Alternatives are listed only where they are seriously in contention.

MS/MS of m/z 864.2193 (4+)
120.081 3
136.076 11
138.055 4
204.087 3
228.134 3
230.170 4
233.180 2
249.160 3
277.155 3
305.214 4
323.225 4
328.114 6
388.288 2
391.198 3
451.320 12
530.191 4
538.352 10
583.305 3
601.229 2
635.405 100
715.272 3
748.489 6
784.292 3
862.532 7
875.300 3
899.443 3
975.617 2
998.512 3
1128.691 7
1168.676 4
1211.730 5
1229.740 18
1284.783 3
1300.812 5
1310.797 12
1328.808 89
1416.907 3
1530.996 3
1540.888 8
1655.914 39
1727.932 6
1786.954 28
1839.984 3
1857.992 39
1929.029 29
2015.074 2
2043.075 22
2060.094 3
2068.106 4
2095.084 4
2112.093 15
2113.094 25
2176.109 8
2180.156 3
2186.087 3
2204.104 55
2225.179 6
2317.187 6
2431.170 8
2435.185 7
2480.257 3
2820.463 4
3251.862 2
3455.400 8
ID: (+304.21)-YDK(+304.21)LTVPDDMAANC(+57.02)IYLNIPSK(+304.21)
Chance of being right: 99%
Mods: a TMTpro tag on the N-terminus, a TMTpro tag on K3, carbamidomethylation on C14 and a TMTpro tag on K22; Mass error: -0.7 ppm; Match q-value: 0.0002; Precursor neutral mass: 3452.848 Da; Order not shown by the fragments: Y1-D2, K3-L4, P7-D8, C14-Y16
Identified fragments:
y3	635.405
b6	1328.808
b11	1857.992
b9	1655.914
b12	1929.029
b10	1786.954
b13	2043.075
b5	1229.740
b6-H2O	1310.797
y1	451.320
imm(Y)	136.076
y2	538.352
b8	1540.888
b4	1128.691
y5	862.532
y4	748.489
internal-PDD	328.114
b5-H2O	1211.730
a6	1300.812
internal-PDDMA	530.191
intact tag	305.214
b14-NH3	2186.087
b2	583.305
internal-IY-CO	249.160
internal-YLN	391.198
internal-IY	277.155
b11-H2O	1839.984
internal-LN	228.134
internal-PDDMAA	601.229
a13	2015.074
y6	975.617

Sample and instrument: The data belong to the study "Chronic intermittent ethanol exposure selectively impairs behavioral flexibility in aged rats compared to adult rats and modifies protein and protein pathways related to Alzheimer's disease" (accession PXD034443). The sample analysed here came from Rattus norvegicus. Experimental condition: material: hippocampus; time: aged (70 weeks old at start); tmt mix: ethanol gavage and water gavage rats; fraction: 9. Proteins were proteolysed with trypsin. These spectra were measured on Q Exactive HF.